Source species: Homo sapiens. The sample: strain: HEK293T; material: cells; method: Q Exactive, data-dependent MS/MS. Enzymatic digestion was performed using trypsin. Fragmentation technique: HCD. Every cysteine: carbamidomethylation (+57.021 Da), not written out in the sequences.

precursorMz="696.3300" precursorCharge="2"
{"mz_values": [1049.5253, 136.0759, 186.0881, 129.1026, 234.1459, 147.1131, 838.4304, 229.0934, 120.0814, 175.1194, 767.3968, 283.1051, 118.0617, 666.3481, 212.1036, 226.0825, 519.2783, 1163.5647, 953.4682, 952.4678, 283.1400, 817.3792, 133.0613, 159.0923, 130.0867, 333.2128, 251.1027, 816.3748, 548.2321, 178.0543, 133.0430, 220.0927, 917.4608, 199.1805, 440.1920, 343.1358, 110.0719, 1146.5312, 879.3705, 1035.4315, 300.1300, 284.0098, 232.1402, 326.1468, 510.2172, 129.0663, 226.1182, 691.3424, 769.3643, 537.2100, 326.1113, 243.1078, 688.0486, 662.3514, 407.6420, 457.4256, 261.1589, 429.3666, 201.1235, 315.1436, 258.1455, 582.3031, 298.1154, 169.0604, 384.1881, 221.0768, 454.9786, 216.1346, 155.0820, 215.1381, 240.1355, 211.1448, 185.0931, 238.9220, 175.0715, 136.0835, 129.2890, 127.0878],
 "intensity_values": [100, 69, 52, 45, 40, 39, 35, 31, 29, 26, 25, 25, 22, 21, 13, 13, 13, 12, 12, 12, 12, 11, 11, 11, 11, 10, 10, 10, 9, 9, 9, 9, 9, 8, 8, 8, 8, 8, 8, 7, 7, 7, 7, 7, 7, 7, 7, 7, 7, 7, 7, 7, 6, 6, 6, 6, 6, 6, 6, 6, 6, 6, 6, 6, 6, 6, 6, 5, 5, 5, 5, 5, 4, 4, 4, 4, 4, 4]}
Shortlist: {"[Carbamyl]-GQNPNATFGEVSK": 0.99}
Mods: carbamylation on the N-terminus
Formula: C58H90N18O22
Calculated mass: 1390.6477 Da
Share of listed intensity explained: 56%
Backbone bonds with an ion: 10 of 12
Observed mass: 1390.645 Da
Fragment matches:
120.0814,immonium F
129.1026,y1-H2O+
130.0867,y1-NH3+
147.1131,y1+
186.0881,int. NA
212.1036,int. NP
216.1346,y2-H2O+
229.0934,b2+
234.1459,y2+
243.1078,int. QN
283.1400,int. PNA
315.1436,a3+
326.1113,b3-NH3+
326.1468,int. NPN
333.2128,y3+
343.1358,b3+
384.1881,int. PNAT
440.1920,b4+
519.2783,y5+
537.2100,b5-NH3+
666.3481,y6+
767.3968,y7+
838.4304,y8+
952.4678,y9+
953.4682,y9+ isotope
1049.5253,y10+
1146.5312,y11-NH3+
1163.5647,y11+